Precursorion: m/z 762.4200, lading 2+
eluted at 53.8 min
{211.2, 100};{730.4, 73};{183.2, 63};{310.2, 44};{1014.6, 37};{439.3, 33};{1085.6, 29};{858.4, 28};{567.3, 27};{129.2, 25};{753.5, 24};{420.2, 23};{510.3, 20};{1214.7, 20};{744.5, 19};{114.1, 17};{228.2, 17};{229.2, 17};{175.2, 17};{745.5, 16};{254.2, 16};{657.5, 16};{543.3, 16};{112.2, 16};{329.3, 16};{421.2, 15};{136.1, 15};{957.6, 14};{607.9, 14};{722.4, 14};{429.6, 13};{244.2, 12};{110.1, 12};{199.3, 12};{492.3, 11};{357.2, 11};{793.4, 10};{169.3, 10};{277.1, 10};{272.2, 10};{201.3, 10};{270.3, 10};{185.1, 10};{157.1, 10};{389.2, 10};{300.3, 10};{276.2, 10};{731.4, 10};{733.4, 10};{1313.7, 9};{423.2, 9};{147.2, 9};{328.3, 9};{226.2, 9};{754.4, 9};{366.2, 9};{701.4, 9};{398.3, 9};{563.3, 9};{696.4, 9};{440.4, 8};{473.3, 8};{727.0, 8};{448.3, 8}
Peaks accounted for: 175.2 [y1], 473.3 [y5], 730.4 [y7], 858.4 [y8], 957.6 [y9], 1014.6 [y10], 1085.6 [y11], 543.3 [y11++], 1214.7 [y12], 607.9 [y12++], 1313.7 [y13], 657.5 [y13++], 211.2 [b2], 310.2 [b3], 439.3 [b4], 510.3 [b5], 567.3 [b6], 157.1 [y1-H2O], 228.2 [y2-H2O], 398.3 [y4-H2O], 492.3 [b5-H2O], 183.2 [a2], 753.5 [precursor-H2O++], 440.4 [b4 M+1], 731.4 [y7 M+1]
Best hit: [Delta:H(2)C(2)]-ALVEAGVKPC[Carbamidomethyl]GLGAR
Conf.: leaning, 80%
Other candidates: other, doubtful, 20%
Neutral mass: 1522.825 Da

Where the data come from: The digesting enzyme was trypsin. Data acquired on Orbitrap Fusion Lumos. MS2 resolution: low (0.5 m/z tolerance).